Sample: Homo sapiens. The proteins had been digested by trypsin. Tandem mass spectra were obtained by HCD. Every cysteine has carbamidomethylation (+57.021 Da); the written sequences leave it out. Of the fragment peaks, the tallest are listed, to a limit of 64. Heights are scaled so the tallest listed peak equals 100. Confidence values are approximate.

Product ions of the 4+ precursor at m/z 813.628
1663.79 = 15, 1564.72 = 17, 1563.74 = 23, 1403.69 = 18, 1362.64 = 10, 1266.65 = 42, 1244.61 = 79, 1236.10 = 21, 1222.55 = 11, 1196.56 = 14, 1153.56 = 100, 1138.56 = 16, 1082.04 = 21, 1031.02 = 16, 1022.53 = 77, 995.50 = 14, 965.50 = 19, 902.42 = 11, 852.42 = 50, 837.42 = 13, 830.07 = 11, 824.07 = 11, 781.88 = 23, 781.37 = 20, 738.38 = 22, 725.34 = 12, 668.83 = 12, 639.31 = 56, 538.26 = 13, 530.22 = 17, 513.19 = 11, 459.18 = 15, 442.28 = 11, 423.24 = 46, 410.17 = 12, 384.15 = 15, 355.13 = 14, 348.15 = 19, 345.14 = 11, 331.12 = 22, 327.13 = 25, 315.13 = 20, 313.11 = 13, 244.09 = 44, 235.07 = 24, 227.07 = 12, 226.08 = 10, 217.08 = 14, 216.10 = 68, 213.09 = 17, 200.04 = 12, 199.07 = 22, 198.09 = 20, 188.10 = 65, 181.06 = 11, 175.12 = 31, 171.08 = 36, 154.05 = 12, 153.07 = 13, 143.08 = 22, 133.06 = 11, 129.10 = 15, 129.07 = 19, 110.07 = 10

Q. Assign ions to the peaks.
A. y10+ at 1153.56 | y22++ at 1244.61 | y9+ at 1022.53 | b2+ at 216.10 | a2+ at 188.10 | y5+ at 639.31 | y7+ at 852.42 | y3+ at 423.24 | DQ internal at 244.09 | y11+ at 1266.65 | y1+ at 175.12 | PDN internal at 327.13 | SM[Oxidation] internal at 235.07 | y13+ at 1563.74 | AA internal at 143.08 | b2-NH3+ at 199.07 | y6+ at 738.38 | b3+ at 331.12 | y22-NH3++ at 1236.10 | DQA internal at 315.13 | b2-H2O+ at 198.09 | y8+ at 965.50 | PD internal at 213.09 | b5+ at 530.22 | y20++ at 1138.56 | y18++ at 1031.02 | b4+ at 459.18 | TD internal at 217.08 | y17++ at 995.50 | y4+ at 538.26 | b3-H2O+ at 313.11 | y22+++ at 830.07 | b5-NH3+ at 513.19 | TDQ internal at 345.14 | imm. H at 110.07

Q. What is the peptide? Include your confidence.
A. NTDQASM[Oxidation]PDNTAAQKVCHLMGINVTDFTR
Assignment confidence: almost certain, 99%
Could also be: none close

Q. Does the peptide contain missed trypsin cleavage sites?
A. 1 (after K15).

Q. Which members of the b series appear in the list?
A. b2, b3, b4 and b5.

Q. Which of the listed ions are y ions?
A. y1, y3, y4, y5, y6, y7, y8, y9, y10, y11, y13, y17, y18, y20 and y22.

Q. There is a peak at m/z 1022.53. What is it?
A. m/z 1022.53 represents y9+, namely the last 9 residues (GINVTDFTR), charge 1+.